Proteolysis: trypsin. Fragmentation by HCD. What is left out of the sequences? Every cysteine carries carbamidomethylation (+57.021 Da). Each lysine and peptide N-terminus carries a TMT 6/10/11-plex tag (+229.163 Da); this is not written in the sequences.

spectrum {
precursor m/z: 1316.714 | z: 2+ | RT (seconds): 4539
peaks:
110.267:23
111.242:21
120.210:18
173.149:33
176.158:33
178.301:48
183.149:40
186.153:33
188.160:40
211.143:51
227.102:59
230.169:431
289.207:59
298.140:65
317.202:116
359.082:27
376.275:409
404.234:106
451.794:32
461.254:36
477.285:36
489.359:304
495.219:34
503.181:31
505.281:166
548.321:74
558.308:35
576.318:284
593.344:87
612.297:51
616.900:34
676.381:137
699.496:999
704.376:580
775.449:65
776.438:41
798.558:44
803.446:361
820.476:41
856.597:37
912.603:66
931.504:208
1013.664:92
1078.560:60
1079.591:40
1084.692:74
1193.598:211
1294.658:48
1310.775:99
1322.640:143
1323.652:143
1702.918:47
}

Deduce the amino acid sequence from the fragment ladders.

The precursor at m/z 1316.714 with charge 2+ has a neutral mass of 2631.413 Da.

Starting from water plus a proton (19.018), the y series reads from the C-terminus:
y1 376.275: +357.257 = K(+229.16)
y2 489.359: +113.084 = L/I
y4 699.496: +210.137 = tentatively L/I + P, order unknown
y5 798.558: +99.062 = V
y? 912.603: +114.045 = perhaps N, or G + G
y? 1084.692: +172.089 = tentatively A + T, order unknown
y? 1310.775: +226.083 = tentatively E + P, order unknown
Spacing between the final y ion and MH+: 1321.65 = a gap, not read here

b-ion ladder, read starting at the N-terminus, from a single proton (1.007):
b1 317.202: +316.195 = S with the terminal +229.16
b2 404.234: +87.032 = S
b3 505.281: +101.047 = T
b4 576.318: +71.037 = A
b5 704.376: +128.058 = Q
b6 803.446: +99.070 = V
b7 931.504: +128.058 = Q
b9 1193.598: +262.094 = tentatively D + F, or M + M, order unknown
b10 1322.640: +129.042 = E

Combined: SSTAQVQ(262.094 Da)E(226.083 Da)(172.089 Da)(114.045 Da)V(210.137 Da)LK. These steps give only the mass of each gap. L is written for L/I.

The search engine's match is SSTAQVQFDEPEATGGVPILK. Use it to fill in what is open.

- FD: calculated 262.095, observed 262.094
- PE: calculated 226.095, observed 226.083
- AT: calculated 172.085, observed 172.089
- GG: calculated 114.043, observed 114.045
- PI: calculated 210.137, observed 210.137
Peptide mass: 2631.416 Da (calculated).

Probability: 99%
Interpreted peaks:
183.149,int(PI-CO)
211.143,int(PI)
227.102,int(EP)
230.169,cleaved tag
289.207,a1
298.140,int(PEA)
317.202,b1
376.275,y1
404.234,b2
477.285,a3
489.359,y2
505.281,b3
548.321,a4
558.308,b4-H2O
576.318,b4
676.381,a5
699.496,y4
704.376,b5
775.449,a6
798.558,y5
803.446,b6
912.603,y7
931.504,b7
1084.692,y9
1193.598,b9
1310.775,y11
1322.640,b10
1323.652,b10 isotope